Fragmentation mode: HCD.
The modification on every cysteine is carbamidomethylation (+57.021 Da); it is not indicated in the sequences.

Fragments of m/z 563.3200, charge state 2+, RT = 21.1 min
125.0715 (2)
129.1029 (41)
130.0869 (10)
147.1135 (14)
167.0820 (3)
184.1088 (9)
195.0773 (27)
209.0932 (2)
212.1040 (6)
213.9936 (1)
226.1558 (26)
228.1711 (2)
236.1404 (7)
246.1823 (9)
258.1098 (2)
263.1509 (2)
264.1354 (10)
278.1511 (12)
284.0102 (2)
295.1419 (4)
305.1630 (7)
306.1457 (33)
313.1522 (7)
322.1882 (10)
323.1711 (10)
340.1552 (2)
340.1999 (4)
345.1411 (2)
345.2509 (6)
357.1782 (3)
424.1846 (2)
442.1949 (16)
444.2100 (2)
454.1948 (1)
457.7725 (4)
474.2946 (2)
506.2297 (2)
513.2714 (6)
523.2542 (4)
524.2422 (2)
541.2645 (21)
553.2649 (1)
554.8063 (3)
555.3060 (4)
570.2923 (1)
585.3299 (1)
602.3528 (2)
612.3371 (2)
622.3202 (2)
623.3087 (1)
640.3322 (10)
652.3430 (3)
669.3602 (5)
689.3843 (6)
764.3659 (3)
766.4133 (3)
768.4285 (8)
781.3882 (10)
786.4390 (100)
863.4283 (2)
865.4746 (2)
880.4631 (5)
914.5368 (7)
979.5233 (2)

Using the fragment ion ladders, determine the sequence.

The precursor is at m/z 563.3200, its charge is 2+, and its neutral mass is 1124.625 Da.

We read the y series from the C-terminus, starting from water plus a proton (19.018):
y1 147.1135: +128.0957 = K
y2 246.1823: +99.0688 = V
y3 345.2509: +99.0686 = V
y4 474.2946: +129.0437 = E
y5 602.3528: +128.0582 = Q
y6 689.3843: +87.0315 = S
y7 786.4390: +97.0547 = P
y8 914.5368: +128.0978 = K
From the last y ion up to MH+: 211.10 = a gap (could be N + P, in either order)

b ladder as read from the N-terminus, with a proton (1.007) as the base:
b2 212.1040: +211.0967 = a gap (could be N + P, in either order)
b3 340.1999: +128.0959 = K
b 652.3430: +312.1431 = a gap that this step does not resolve
b 781.3882: +129.0452 = E
b 880.4631: +99.0749 = V
b 979.5233: +99.0602 = V
Final b -> MH+ less water: 128.10 = K

Reading, N- to C-terminus: <211.0967>KPSQEVVK (unresolved stretches are given as masses).

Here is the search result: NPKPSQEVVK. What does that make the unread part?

NP weighs 211.096, for the gap of 211.0967.
Total: 1124.619 Da calculated, 1124.625 Da from the precursor.

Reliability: confident
Explained peaks:
- y(7), 786.4390
- y(1)-H2O, 129.1029
- b(2)-NH3, 195.0773
- int(PK), 226.1558
- int(PSQEV), 541.2645
- int(PSQE), 442.1949
- y(1), 147.1135
- b(3)-NH3, 323.1711
- b(3)-H2O, 322.1882
- y(1)-NH3, 130.0869
- b(7), 781.3882
- int(PSQEVV), 640.3322
- y(2), 246.1823
- a(2), 184.1088
- y(7)-H2O, 768.4285
- int(PSQ), 313.1522
- y(8), 914.5368
- y(6), 689.3843
- b(2), 212.1040
- y(3), 345.2509
- b(8), 880.4631
- int(PSQ-H2O), 295.1419
- precursor-NH3^2+ M+1, 555.3060
- b(3), 340.1999
- y(8)^2+, 457.7725
- precursor-NH3^2+, 554.8063
- b(7)-NH3, 764.3659
- int(QEV), 357.1782
- b(6), 652.3430
- y(4), 474.2946
- int(SQE), 345.1411
- b(9), 979.5233
- int(QE), 258.1098
- b(8)-NH3, 863.4283
- y(5), 602.3528
- int(SQEV), 444.2100
- y(2)-H2O, 228.1711
- y(5)-NH3, 585.3299